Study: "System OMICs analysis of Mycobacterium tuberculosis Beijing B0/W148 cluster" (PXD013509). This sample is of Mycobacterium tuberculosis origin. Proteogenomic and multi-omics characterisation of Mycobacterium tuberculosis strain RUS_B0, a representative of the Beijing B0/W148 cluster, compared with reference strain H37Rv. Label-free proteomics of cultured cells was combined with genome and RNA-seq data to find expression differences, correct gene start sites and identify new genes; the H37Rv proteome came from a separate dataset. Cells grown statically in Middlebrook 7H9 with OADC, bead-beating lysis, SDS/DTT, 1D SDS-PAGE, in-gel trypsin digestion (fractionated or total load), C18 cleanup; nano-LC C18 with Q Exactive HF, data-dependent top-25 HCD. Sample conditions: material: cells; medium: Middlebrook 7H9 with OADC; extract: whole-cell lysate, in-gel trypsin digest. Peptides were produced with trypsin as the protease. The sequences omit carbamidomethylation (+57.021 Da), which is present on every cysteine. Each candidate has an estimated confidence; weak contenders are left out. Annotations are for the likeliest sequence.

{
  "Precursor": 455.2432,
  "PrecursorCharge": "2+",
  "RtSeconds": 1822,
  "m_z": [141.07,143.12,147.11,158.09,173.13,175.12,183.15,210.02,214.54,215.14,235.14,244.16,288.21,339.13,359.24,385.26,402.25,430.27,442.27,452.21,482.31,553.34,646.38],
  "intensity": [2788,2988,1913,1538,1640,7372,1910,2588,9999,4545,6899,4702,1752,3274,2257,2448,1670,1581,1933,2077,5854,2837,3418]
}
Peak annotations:
mz,ion
175.12,y1 +R
288.21,y2 +L
385.26,y3 +P
482.31,y4 +P
553.34,y5 +A
158.09,y1-NH3
339.13,b4-H2O
ID: [-17.0265]-QSASAPPLR
Estimated confidence: secure
Mods: cyclisation to pyroglutamate on the N-terminus
Formula: C39H64N12O13
Intensity explained: 32%
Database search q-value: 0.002
Protein match: DNA topoisomerase 1 (topA, P9WG49)
Residues: 847-855